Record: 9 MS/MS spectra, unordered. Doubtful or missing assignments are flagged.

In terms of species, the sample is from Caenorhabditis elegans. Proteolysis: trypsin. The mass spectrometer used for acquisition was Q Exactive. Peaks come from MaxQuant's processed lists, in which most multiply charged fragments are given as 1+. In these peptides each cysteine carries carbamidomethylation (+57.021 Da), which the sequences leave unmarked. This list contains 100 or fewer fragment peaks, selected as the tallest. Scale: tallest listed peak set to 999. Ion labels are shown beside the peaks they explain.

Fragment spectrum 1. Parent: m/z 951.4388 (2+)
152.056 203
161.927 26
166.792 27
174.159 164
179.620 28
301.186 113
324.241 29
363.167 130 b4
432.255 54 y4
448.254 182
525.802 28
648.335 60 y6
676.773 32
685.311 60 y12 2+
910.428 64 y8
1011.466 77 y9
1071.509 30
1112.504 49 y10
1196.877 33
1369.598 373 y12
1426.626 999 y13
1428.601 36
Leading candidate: FSAGIGPCTTFDSEGVTR, very likely

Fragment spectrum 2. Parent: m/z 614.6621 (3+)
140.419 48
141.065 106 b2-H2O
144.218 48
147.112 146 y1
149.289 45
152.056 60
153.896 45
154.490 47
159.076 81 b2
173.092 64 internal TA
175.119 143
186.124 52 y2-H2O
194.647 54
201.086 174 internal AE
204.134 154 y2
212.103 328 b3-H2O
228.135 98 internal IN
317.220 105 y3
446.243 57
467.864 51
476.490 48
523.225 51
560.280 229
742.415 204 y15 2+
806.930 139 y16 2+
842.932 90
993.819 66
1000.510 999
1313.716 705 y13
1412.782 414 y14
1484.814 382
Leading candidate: GTAEAVGGRPDVINSTLGK, very likely

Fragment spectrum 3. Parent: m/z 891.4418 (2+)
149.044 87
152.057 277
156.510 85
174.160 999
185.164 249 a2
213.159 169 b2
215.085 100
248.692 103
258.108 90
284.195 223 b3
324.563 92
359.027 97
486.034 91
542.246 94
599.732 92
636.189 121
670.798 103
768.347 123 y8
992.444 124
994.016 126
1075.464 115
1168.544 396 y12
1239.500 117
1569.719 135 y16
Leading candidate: IVAAMQTDALFSGAGDSK, toss-up

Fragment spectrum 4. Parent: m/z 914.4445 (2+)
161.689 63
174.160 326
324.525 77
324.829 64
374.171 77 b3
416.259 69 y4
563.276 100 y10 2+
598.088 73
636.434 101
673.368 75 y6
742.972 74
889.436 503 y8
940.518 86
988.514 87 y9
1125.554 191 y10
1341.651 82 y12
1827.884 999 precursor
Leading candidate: [-17.0265]-QYVISEHVTDQEIAGR, very likely

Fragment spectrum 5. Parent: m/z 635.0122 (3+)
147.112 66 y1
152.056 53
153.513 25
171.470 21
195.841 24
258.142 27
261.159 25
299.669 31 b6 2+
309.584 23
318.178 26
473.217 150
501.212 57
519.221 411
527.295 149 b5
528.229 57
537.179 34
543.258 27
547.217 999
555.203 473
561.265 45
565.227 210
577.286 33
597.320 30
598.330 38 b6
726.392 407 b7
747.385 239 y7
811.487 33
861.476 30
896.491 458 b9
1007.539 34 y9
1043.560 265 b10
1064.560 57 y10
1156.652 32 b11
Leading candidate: REAGIAQLGFLLGNCGVK, near certain

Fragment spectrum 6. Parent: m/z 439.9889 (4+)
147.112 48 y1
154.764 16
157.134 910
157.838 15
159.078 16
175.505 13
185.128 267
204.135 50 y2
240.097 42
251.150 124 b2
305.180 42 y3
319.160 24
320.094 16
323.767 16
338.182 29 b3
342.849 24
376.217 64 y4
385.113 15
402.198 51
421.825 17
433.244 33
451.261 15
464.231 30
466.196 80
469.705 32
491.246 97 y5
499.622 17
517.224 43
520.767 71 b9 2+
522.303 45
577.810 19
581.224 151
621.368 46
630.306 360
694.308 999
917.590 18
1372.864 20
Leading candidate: LHSVLHSHELLDATGK, very likely

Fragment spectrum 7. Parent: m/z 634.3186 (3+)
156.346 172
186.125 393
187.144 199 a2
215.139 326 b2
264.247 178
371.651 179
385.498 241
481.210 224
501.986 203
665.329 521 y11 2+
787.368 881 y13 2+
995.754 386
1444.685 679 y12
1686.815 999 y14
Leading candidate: LTLEDLDDSWDRGIPR, very likely

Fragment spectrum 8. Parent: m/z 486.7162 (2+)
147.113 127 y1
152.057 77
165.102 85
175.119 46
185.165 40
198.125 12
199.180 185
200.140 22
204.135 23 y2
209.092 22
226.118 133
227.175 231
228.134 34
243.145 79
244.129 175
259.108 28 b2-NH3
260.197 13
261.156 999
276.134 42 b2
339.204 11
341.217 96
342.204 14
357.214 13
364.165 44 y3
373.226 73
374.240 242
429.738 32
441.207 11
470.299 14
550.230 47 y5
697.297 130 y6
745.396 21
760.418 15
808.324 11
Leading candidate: FQFGECGK, very likely

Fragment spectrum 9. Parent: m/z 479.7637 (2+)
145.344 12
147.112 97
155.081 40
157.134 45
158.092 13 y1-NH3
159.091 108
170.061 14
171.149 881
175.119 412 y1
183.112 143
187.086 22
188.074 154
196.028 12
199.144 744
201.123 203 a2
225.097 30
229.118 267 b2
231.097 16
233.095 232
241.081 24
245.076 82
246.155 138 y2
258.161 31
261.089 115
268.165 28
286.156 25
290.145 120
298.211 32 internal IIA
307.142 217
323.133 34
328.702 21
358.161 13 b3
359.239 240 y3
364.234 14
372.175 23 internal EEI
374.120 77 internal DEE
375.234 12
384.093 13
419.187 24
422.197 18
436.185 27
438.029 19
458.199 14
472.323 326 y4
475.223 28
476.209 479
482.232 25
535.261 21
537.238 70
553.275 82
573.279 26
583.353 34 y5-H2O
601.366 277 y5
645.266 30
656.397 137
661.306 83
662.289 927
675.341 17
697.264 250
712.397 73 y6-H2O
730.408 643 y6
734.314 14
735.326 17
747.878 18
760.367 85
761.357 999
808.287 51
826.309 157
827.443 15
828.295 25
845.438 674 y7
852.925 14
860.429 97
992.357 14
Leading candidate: LDEEIIAR, near certain